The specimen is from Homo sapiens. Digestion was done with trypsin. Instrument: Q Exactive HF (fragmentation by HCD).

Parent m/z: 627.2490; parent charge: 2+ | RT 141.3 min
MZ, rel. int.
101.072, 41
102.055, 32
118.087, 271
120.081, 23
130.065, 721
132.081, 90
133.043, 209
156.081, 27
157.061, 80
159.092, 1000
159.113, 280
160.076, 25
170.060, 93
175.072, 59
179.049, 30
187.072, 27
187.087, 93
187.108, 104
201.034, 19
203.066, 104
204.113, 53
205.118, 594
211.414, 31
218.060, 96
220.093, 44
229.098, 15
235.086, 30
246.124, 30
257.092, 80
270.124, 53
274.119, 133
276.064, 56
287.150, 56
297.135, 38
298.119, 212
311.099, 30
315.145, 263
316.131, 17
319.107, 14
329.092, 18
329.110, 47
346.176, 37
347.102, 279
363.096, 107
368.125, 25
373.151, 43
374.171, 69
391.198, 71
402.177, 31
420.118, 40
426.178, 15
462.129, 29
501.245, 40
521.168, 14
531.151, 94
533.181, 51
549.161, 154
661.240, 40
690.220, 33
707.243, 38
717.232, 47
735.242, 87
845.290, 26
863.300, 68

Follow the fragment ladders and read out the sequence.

Since the precursor at m/z 627.2490 has charge 2+, its neutral mass is 1252.483 Da.

The y series goes from the C-terminus, and its starting value is water plus a proton (19.018):
y1 118.087: +99.069 = V
y2 205.118: +87.031 = S
y3 391.198: +186.080 = W
Last y ion to MH+: 862.29 = a stretch of undetermined residues

For the b series, read from the N-terminus and start from a proton (1.007):
b2 203.066: +202.059 = a gap that could be A + M, or D + S
b3 363.096: +160.030 = C(+57.02)
b4 420.118: +57.022 = G
b5 549.161: +129.043 = E
b6 735.242: +186.081 = W
b7 863.300: +128.058 = Q
From the last b ion to the whole peptide (MH+, less water): 372.18 = a stretch of undetermined residues

What the steps support is {202.059}C[+57.0215]GEWQWSV; they leave the rest open.

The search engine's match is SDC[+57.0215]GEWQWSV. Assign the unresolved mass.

SD accounts for the 202.059 gap (calc. 202.059).
Whole peptide: calculated 1252.482 Da, measured 1252.483.

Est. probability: 99%
Peak labels: 159.092 [imm. W] | 205.118 [y2] | 347.102 [C[+57.0215]GE internal] | 118.087 [y1] | 315.145 [WQ internal] | 298.119 [EW-H2O internal] | 133.043 [imm. C(cam)] | 549.161 [b5] | 274.119 [WS internal] | 363.096 [b3] | 187.108 [y2-H2O] | 203.066 [b2] | 218.060 [C[+57.0215]G internal] | 531.151 [b5-H2O] | 735.242 [b6] | 391.198 [y3] | 863.300 [b7] | 175.072 [a2] | 287.150 [WQ-CO internal] | 276.064 [DC[+57.0215] internal] | 533.181 [C[+57.0215]GEW internal] | 717.232 [b6-H2O] | 373.151 [GEW internal] | 101.072 [imm. Q] | 420.118 [b4] | 501.245 [y4-H2O] | 707.243 [a6] | 102.055 [imm. E] | 402.177 [QWS internal] | 246.124 [WS-CO internal] | 462.129 [DC[+57.0215]GE internal] | 187.072 [GE internal] | 845.290 [b7-H2O] | 329.092 [C[+57.0215]GE-H2O internal] | 316.131 [EW internal] | 521.168 [a5]